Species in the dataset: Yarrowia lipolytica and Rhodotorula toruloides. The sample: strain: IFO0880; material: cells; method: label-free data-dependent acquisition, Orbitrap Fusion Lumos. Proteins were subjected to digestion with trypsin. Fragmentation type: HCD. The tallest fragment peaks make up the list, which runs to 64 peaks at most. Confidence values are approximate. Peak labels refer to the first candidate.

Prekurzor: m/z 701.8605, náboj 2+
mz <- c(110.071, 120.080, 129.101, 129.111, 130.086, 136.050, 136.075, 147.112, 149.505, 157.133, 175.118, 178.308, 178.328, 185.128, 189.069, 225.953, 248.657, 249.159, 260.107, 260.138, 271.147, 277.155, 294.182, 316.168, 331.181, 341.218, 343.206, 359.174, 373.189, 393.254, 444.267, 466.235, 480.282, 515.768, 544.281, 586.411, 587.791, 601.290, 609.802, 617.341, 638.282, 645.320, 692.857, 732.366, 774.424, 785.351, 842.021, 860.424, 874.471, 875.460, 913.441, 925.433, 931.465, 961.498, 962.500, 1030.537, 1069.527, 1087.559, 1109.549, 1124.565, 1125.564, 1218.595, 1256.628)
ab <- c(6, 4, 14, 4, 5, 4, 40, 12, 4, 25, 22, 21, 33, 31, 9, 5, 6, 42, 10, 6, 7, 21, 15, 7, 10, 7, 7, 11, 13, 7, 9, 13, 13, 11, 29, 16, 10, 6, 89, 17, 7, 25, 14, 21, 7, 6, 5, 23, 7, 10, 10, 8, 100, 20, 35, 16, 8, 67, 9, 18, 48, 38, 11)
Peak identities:
147.112 → y1+
294.182 → y2+
393.254 → y3+
480.282 → y4+
617.341 → y5+
732.366 → y6+
860.424 → y7+
931.465 → y8+
466.235 → y8++
1030.537 → y9+
515.768 → y9++
1087.559 → y10+
544.281 → y10++
1218.595 → y11+
609.802 → y11++
645.320 → y12++
185.128 → b2+
316.168 → b3+
373.189 → b4+
1109.549 → b11+
1256.628 → b12+
129.101 → y1-H2O+
130.086 → y1-NH3+
277.155 → y2-NH3+
913.441 → y8-H2O+
1069.527 → y10-H2O+
601.290 → y11-NH3++
157.133 → a2+
692.857 → parent-H2O++
189.069 → internal-MG
260.107 → internal-AMG
359.174 → internal-AMGV
110.071 → immonium H
120.080 → immonium F
Ranking:
1) LAMGVAQDHSVFK, firm
Calculated mass: 1401.7075 Da; Measured neutral mass: 1401.706 Da; Peptide ends: one end was not made by the enzyme